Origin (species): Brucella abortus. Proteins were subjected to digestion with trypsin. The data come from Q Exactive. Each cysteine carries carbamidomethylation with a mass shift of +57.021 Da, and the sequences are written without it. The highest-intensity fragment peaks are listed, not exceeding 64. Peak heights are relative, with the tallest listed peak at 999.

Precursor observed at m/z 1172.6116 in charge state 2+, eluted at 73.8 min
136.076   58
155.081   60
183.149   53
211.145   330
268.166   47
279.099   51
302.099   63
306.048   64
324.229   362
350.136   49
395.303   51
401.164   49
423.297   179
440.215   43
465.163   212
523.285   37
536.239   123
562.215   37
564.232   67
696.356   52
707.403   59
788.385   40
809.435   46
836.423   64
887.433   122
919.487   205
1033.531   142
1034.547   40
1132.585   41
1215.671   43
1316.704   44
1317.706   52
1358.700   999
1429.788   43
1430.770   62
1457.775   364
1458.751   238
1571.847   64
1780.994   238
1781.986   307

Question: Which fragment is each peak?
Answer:
ion	m/z
immonium Y	136.076
int. PL-CO	183.149
int. PL	211.145
b2	279.099
int. DAD	302.099
int. PLI	324.229
b3	350.136
int. VPLI	423.297
int. PEVN	440.215
b4	465.163
y5	523.285
a5	536.239
b5	564.232
y7	707.403
b8	887.433
y9	919.487
y10	1033.531
y11	1132.585
y13	1358.700
y14	1457.775
y17	1780.994
y17+i	1781.986

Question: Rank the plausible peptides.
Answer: YDADVPLIVPEVNPDAIAGFTK, 0.99

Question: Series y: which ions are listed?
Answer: y5, y7, y9, y10, y11, y13, y14 and y17.